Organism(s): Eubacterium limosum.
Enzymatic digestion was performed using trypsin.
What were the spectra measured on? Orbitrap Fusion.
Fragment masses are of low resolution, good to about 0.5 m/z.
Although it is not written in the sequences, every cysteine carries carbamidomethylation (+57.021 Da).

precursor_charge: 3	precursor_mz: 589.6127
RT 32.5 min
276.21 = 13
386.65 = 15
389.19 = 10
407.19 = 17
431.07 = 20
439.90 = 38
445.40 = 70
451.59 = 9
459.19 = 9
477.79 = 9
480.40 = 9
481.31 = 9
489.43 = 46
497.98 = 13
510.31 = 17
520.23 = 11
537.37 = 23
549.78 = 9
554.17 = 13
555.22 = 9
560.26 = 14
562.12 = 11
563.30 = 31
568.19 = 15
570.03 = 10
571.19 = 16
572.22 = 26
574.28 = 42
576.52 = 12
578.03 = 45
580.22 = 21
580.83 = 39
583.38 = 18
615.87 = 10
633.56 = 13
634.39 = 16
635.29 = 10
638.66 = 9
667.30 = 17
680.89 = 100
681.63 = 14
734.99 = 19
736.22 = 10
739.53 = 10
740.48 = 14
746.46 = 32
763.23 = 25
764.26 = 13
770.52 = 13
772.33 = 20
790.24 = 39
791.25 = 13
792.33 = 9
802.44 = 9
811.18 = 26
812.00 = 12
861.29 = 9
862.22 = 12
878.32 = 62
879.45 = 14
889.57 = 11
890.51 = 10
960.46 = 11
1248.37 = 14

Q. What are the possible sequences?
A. M(+15.99)LEALSEVDENLMEK (99%)

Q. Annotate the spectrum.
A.
mz,ion
276.21,y2
389.19,y3-H2O
407.19,y3
439.90,y7 2+
445.40,b8 2+
489.43,y8 2+
520.23,y4
554.17,y9 2+
574.28,b5
634.39,y5
680.89,b12 2+
746.46,b13 2+
763.23,y6
764.26,y6 iso1
772.33,b7-H2O
790.24,b7
791.25,b7 iso1
811.18,b14 2+
878.32,y7
879.45,y7 iso1
889.57,b8

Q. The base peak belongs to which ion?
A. The peak at m/z 680.89 is b12 2+: the first 12 residues (MLEALSEVDENL), charge 2+.

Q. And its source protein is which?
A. Elongation factor G (fusA_2, A0A6N2Z4C4), residues 214 to 228 (shared; other genes: 1).

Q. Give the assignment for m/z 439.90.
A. Identity of m/z 439.90: y7 2+ - the last 7 residues (DENLMEK), charge 2+.

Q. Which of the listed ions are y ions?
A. y2, y3, y4, y5, y6, y7, y8 and y9.